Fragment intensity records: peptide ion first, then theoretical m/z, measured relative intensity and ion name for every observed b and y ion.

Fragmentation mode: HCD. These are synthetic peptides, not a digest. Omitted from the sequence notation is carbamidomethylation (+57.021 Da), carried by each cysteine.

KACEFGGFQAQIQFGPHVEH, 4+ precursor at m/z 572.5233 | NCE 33
156.077, int 999 y(1)
200.139, int 50 b(2)
261.127, int 20 y(4)++
285.119, int 160 y(2)
309.653, int 80 y(5)++
318.644, int 30 b(5)++
338.164, int 150 y(6)++
347.155, int 120 b(6)++
355.182, int 20 y(9)+++
360.170, int 90 b(3)
375.666, int 50 b(7)++
384.188, int 160 y(3)
411.698, int 190 y(7)++
449.200, int 50 b(8)++
464.234, int 20 y(12)+++
475.728, int 110 y(8)++
489.213, int 190 b(4)
513.229, int 30 b(9)++
521.247, int 110 y(4)
532.270, int 270 y(9)++
548.748, int 40 b(10)++
596.299, int 50 y(10)++
600.294, int 20 y(16)+++
618.299, int 210 y(5)
631.817, int 140 y(11)++
636.281, int 80 b(5)
668.325, int 30 b(18)+++
675.321, int 370 y(6)
693.302, int 90 b(6)
750.324, int 729 b(7)
822.389, int 340 y(7)
897.392, int 200 b(8)
950.448, int 100 y(8)
952.449, int 20 b(17)++
1025.451, int 40 b(9)
1063.532, int 90 y(9)

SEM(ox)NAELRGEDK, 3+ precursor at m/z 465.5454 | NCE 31
147.113, int 320 y(1)
217.082, int 410 b(2)
262.140, int 330 y(2)
302.656, int 20 y(5)++
359.198, int 270 y(6)++
364.117, int 50 b(3)
423.719, int 160 y(7)++
448.204, int 90 y(4)
459.238, int 290 y(8)++
516.259, int 669 y(9)++
589.777, int 999 y(10)++
604.305, int 60 y(5)
654.298, int 80 y(11)++
717.389, int 130 y(6)
846.432, int 140 y(7)
917.469, int 130 y(8)
1031.512, int 50 y(9)

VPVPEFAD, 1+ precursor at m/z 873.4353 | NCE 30
197.128, int 230 b(2)
296.197, int 100 b(3)
352.150, int 160 y(3)
522.292, int 100 b(5)
578.246, int 999 y(5)
669.361, int 80 b(6)
740.398, int 80 b(7)
774.367, int 50 y(7)